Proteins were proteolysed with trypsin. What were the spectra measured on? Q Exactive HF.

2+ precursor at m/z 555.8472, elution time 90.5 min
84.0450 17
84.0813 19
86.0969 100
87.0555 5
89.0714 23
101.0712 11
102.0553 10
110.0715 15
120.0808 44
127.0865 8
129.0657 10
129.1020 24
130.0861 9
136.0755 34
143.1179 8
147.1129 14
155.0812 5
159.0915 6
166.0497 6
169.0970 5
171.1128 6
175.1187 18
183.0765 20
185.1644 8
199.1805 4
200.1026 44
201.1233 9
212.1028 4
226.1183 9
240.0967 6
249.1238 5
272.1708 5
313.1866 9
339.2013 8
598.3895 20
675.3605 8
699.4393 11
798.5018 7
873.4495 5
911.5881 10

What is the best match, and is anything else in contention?
AQLVTPQLLK
Reliability: very high, 99%

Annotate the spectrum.
ion	m/z
imm Q-NH3	84.0450
imm K-NH3	84.0813
imm L/I	86.0969
imm Q	101.0712
y1-H2O	129.1020
y1-NH3	130.0861
y1	147.1129
b2-NH3	183.0765
b2	200.1026
internal VT	201.1233
internal PQ	226.1183
b3	313.1866
internal PQL	339.2013
y5	598.3895
y6	699.4393
y7	798.5018
y8	911.5881

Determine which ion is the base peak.
m/z 86.0969 is imm L/I: the immonium ion of leucine or isoleucine.

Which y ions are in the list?
y1, y5, y6, y7 and y8.